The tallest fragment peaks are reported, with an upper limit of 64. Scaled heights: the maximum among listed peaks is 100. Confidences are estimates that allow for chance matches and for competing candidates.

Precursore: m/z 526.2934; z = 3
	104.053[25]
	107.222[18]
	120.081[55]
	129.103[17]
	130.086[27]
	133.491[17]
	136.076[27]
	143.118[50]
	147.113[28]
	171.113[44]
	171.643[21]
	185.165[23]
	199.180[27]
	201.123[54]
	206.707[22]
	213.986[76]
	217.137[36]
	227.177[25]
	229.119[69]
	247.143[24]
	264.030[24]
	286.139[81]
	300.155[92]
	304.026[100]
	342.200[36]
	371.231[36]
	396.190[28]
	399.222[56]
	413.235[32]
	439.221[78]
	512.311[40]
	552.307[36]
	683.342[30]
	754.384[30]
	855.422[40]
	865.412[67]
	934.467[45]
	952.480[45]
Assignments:
mz,ion
104.053,imm(M)
129.103,y1-H2O+
130.086,y1-NH3+
136.076,imm(Y)
143.118,a2+
147.113,y1+
171.113,b2+
199.180,int LI-CO
201.123,int DL-CO
227.177,int LI
229.119,int DL
286.139,b3+
300.155,int ADL
342.200,int DLI
371.231,a4+
399.222,b4+
439.221,y3+
512.311,b5+
552.307,y4+
683.342,y5+
754.384,y6+
855.422,y7+
934.467,y8-H2O+
952.480,y8+
ID: VADLILPTAMIYEK
Certainty: very high
PTMs: none; Calculated monoisotopic mass: 1575.8582 Da; Precursor error: +0.1 ppm; Bonds covered: 11 of 13; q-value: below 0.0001; Protein match: Nitrate reductase (napA, A0AAI8QH72); Protein positions: 578-591; Observed mass: 1575.858 Da

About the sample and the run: The biological material was derived from Helicobacter cinaedi CCUG 18818 = ATCC BAA-847. The sample: strain: ATCC BAA-847. Enzymatic digestion was performed using trypsin. Data acquired on Q Exactive HF.